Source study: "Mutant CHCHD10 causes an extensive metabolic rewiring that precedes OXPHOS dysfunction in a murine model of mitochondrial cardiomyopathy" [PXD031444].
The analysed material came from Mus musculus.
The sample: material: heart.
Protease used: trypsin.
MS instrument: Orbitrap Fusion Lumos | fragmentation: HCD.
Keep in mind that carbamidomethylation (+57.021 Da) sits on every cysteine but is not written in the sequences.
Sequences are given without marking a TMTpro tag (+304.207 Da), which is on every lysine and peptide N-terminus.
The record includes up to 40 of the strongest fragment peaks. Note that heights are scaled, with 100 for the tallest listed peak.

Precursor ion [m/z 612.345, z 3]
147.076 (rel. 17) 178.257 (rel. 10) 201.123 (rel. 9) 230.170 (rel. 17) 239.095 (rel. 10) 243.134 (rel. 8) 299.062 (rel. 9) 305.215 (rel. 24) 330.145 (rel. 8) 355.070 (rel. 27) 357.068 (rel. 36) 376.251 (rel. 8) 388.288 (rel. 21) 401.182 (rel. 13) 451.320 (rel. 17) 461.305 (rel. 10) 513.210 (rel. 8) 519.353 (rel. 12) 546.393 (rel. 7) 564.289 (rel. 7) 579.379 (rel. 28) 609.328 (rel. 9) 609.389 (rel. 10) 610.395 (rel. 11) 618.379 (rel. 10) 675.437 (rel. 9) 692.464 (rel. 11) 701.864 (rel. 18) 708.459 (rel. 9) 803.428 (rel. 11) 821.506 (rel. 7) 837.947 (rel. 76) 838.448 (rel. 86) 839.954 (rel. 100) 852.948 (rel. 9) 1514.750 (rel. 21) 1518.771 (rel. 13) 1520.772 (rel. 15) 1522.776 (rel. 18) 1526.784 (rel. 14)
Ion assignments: whole tag (305.215) | b1 (376.251) | y1 (451.320) | y9^2 (609.328) | b3 (618.379) | y4 (708.459)
ID: AIEMLGGELGSK and a sodium ion in place of a proton (+21.982 Da), position not fixed by the fragments, toss-up
Precursor neutral mass: 1834.013 Da